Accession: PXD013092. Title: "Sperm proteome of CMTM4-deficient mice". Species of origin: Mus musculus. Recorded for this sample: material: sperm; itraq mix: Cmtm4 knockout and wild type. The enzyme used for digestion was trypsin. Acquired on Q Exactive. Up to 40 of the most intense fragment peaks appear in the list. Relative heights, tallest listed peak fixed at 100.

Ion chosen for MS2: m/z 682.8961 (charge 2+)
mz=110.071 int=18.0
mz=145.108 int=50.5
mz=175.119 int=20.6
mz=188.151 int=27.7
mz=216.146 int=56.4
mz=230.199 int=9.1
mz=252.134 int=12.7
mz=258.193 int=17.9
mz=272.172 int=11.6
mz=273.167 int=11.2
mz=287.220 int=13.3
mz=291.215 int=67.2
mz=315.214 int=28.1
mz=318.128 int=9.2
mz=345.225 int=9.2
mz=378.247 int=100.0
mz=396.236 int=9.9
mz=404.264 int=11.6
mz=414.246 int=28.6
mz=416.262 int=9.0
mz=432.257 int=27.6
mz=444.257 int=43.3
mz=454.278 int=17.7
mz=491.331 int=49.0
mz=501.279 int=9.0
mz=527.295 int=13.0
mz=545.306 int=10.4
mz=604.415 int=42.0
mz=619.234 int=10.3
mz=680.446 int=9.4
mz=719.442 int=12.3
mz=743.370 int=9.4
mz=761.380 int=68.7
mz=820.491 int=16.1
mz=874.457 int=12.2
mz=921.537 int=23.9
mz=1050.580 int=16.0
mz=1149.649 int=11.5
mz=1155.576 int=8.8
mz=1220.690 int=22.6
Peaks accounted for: y2 at 378.25; b6 at 761.38; y1 at 291.22; b1 at 216.15; whole tag at 145.11; y3 at 491.33; b3 at 444.26; y4 at 604.42; b2 at 315.21; a1 at 188.15; y7 at 921.54; y6 at 820.49; y8 at 1050.58; a2 at 287.22; b4-H2O at 527.30; y5 at 719.44; b7 at 874.46; y9 at 1149.65; b4 at 545.31; b6-H2O at 743.37; int(TTD) at 318.13; a3 at 416.26
First choice: [iTRAQ4plex]-AVETTDIISK[iTRAQ4plex]
Certainty: very strong
Monoisotopic mass: 1363.7802 Da | Mass error: -1.9 ppm | Backbone bonds with an ion: 9 of 9 | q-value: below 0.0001 | Source protein: Serine/threonine-protein phosphatase PGAM5, mitochondrial (Pgam5, Q8BX10) | Order taken from the database: none